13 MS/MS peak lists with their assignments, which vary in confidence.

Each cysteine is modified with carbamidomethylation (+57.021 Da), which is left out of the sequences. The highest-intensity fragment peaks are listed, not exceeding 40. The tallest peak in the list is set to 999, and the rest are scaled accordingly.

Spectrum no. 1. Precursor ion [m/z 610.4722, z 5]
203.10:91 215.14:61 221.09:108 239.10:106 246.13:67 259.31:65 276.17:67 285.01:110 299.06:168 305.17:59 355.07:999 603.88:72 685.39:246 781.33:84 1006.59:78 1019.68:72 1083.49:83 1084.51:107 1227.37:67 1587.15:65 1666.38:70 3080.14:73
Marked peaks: nothing assigned
Interpretation: no peptide assigned
Neutral mass: 3047.325 Da

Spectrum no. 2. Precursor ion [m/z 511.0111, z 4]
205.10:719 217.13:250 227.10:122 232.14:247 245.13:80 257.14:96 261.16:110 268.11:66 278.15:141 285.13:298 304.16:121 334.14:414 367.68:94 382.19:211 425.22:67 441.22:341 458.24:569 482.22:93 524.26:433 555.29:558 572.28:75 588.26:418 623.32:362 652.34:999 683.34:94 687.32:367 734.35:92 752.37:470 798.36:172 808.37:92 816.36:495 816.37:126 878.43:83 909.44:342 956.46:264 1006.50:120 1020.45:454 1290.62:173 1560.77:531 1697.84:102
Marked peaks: nothing assigned
Interpretation: no peptide assigned
Neutral mass: 2040.015 Da

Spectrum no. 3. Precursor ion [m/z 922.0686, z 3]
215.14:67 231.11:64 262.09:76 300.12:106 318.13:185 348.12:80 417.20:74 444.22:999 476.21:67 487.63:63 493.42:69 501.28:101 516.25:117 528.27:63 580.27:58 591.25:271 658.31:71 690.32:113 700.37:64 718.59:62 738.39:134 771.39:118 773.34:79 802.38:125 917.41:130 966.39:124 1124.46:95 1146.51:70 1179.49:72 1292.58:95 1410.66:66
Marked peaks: int. TI = 215.14 | b3-H2O = 300.12 | b3 = 318.13 | int. AEM[Oxidation] = 348.12 | b4 = 417.20 | y4 = 444.22 | y5 = 591.25 | b7-H2O = 658.31 | y6 = 690.32 | b8-H2O = 771.39 | y8 = 966.39 | y10 = 1124.46
Interpretation: TTDVTGTISAFTADDGSSAEM[Oxidation]VM[Oxidation]PGDR (fairly high, 90%)
Modifications: oxidation on M21 and oxidation on M23
Bonds covered: 7 of 26
Source protein: Elongation factor Tu (tuf, B1XI63)
Neutral mass: 2763.184 Da

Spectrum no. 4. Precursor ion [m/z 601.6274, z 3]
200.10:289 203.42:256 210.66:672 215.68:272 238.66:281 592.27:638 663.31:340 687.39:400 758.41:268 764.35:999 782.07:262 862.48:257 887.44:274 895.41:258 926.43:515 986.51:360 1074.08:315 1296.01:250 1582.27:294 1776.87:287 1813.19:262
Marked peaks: y5 = 592.27 | y6 = 663.31 | y7 = 764.35 | b9 = 926.43
Interpretation: SVVHM[Oxidation]IADGITASNTDR (fairly high, 90%)
Modifications: oxidation on M5
Bonds covered: 4 of 16
Source protein: Alanine--tRNA ligase (alaS, B1XP68)
Neutral mass: 1801.860 Da

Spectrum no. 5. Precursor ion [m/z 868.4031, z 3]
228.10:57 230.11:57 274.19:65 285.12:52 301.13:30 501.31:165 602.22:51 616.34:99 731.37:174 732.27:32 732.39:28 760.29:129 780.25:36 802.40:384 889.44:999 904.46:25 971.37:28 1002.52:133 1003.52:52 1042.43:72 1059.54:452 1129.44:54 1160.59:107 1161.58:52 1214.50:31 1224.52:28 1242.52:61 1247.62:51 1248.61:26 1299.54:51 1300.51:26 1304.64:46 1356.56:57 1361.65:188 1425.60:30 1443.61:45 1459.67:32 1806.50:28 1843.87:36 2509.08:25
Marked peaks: b3 = 230.11 | y2 = 274.19 | int. YH = 301.13 | y4 = 501.31 | y5 = 616.34 | y6 = 731.37 | b7 = 760.29 | y7 = 802.40 | y8 = 889.44 | y9 = 1002.52 | b10 = 1042.43 | y10 = 1059.54 | b11 = 1129.44 | y11 = 1160.59 | b12-H2O = 1224.52 | b12 = 1242.52 | y12 = 1247.62 | b13 = 1299.54 | y13 = 1304.64 | b14 = 1356.56 | y14 = 1361.65 | b15-H2O = 1425.60 | b15 = 1443.61
Interpretation: SAADDYHPGQSLGGSTGLSADDQVVR (high, 99%)
Modifications: none
Bonds covered: 16 of 25
Source protein: Phycobilisome 32.3 kDa linker polypeptide, phycocyanin-associated, rod (cpcC, Q05237)
Neutral mass: 2602.187 Da

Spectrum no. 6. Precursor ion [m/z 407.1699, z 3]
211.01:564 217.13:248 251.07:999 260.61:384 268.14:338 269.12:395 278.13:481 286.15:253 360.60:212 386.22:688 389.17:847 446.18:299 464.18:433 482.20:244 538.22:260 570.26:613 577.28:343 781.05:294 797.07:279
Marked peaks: nothing assigned
Interpretation: unknown
Neutral mass: 1218.488 Da

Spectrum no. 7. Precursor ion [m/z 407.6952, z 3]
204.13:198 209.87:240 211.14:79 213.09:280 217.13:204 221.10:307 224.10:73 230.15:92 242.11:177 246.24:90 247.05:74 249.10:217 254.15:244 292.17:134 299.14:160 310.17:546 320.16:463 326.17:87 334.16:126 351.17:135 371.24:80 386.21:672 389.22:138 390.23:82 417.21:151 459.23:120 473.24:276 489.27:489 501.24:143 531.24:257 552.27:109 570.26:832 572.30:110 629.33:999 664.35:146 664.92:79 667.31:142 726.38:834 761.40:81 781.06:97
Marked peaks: nothing assigned
Interpretation: no confident match
Neutral mass: 1220.064 Da

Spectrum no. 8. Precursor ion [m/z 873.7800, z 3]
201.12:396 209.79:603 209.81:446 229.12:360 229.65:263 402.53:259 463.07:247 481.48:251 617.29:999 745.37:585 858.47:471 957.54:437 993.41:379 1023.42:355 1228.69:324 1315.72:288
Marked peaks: int. EV-CO = 201.12 | int. EV = 229.12 | y6 = 617.29 | y7 = 745.37 | y8 = 858.47 | y9 = 957.54 | b9 = 993.41 | y12 = 1228.69
Interpretation: TPHGDEVEQVEVAGTLVLKPSDNGK (fairly high, 90%)
Modifications: none
Bonds covered: 6 of 24
Source protein: DNA-directed RNA polymerase subunit beta' (rpoC2, B1XHW1)
Neutral mass: 2618.318 Da

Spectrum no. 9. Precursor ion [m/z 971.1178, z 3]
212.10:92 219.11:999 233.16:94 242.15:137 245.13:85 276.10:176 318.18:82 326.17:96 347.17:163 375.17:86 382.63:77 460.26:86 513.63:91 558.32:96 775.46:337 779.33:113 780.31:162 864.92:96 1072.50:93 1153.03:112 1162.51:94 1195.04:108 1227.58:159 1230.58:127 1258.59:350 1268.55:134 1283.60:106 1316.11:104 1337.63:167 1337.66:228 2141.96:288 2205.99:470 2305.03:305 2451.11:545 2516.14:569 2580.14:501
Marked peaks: b2 = 219.11 | int. IGA = 242.15 | int. PF = 245.13 | int. GAM[Oxidation] = 276.10 | int. FIG = 318.18 | int. GAM[Oxidation]V = 375.17 | b5 = 460.26 | y4-NH3 = 558.32 | y6 = 775.46 | y14^2 = 864.92 | y19^2 = 1153.03 | y11 = 1337.66 | y18 = 2205.99 | y19 = 2305.03 | y22-CH4SO = 2516.14 | y22 = 2580.14
Interpretation: AFIGAM[Oxidation]VNSM[Oxidation]EYLDNFGEDTVPFRR (fairly high, 90%)
Modifications: oxidation on M6 and oxidation on M10
Bonds covered: 8 of 24
Source protein: Phycobiliprotein ApcE (apcE, O68973)
Neutral mass: 2910.332 Da

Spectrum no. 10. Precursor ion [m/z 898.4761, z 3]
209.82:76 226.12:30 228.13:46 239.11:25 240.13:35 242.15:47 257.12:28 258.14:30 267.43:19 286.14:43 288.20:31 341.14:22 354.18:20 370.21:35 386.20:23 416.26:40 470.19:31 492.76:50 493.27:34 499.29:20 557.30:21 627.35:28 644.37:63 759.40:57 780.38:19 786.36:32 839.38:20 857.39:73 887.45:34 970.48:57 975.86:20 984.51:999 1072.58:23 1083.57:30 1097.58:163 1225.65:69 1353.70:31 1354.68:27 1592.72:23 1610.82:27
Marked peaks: int. PQ = 226.12 | int. VQ = 228.13 | int. LQ = 242.15 | int. QQ = 257.12 | a3 = 258.14 | b3 = 286.14 | y2 = 288.20 | int. PQD = 341.14 | int. LQQ = 370.21 | int. GSLQ = 386.20 | y3 = 416.26 | int. PQDE = 470.19 | y8^2 = 492.76 | y5-NH3 = 627.35 | y5 = 644.37 | y6 = 759.40 | b8 = 786.36 | b9-H2O = 839.38 | b9 = 857.39 | y7 = 887.45 | b10 = 970.48 | y8 = 984.51 | b11 = 1083.57 | y9 = 1097.58 | y10 = 1225.65 | y11 = 1353.70
Interpretation: ADVQGSVEAILGSLQQLPQDEVQIR (high, 99%)
Modifications: none
Bonds covered: 14 of 24
Source protein: Translation initiation factor IF-2 (infB, B1XI09)
Neutral mass: 2692.406 Da

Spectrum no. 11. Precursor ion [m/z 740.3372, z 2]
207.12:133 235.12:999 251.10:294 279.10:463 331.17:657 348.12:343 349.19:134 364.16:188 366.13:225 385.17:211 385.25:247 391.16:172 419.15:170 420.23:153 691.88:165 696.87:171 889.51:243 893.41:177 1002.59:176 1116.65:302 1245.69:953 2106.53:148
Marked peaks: nothing assigned
Interpretation: no reliable match
Neutral mass: 1478.660 Da

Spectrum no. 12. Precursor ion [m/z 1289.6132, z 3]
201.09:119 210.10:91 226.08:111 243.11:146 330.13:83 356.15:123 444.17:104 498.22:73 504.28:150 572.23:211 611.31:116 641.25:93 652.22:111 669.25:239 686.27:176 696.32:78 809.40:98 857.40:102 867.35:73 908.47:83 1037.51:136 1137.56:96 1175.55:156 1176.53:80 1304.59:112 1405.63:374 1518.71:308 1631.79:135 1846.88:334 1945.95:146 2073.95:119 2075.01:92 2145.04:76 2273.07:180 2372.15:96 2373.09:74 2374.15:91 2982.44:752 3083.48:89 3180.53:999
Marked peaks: b2 = 201.09 | int. NQ = 243.11 | b3 = 330.13 | int. PEE = 356.15 | b4 = 444.17 | int. PEEAA = 498.22 | y4 = 504.28 | b5 = 572.23 | int. PEEAAI = 611.31 | b6-NH3 = 669.25 | b6 = 686.27 | y7 = 857.40 | b8-NH3 = 867.35 | y19^2 = 1037.51 | y21^2 = 1137.56 | y10 = 1175.55 | y11 = 1304.59 | y12 = 1405.63 | y13 = 1518.71 | y14 = 1631.79 | y16 = 1846.88 | y17 = 1945.95 | y20 = 2145.04
Interpretation: AEENQNPTPEEAAIVEAGAVSQLLTENGFSHESLER (fairly high, 90%)
Modifications: none
Bonds covered: 17 of 35
Source protein: NAD(P)H-quinone oxidoreductase subunit J (ndhJ, Q8KX38)
Neutral mass: 3865.818 Da

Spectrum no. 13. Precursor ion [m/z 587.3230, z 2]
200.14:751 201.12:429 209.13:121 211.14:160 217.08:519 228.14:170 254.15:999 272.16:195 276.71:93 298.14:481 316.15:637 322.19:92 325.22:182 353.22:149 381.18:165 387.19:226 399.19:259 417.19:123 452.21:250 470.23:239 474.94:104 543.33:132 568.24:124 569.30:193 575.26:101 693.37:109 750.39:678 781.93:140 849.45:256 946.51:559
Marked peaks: nothing assigned
Interpretation: no reliable match
Neutral mass: 1172.631 Da

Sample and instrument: Species listed for the study: Synechococcus sp. and Picosynechococcus sp. PCC 7002. APEX2 proximity labelling was used to map the thylakoid lumen proteome of the cyanobacterium Synechococcus sp. PCC 7002. Biotinylated proteins from cells expressing lumen-targeted PsbU-APEX2 were compared with those from cells expressing cytoplasmic GFP-APEX2 (two independent samples each) by label-free proteomics. Proteins were cut into peptides with trypsin. Acquired on Q Exactive HF-X. Peaks come from MaxQuant's processed lists, in which most multiply charged fragments are given as 1+.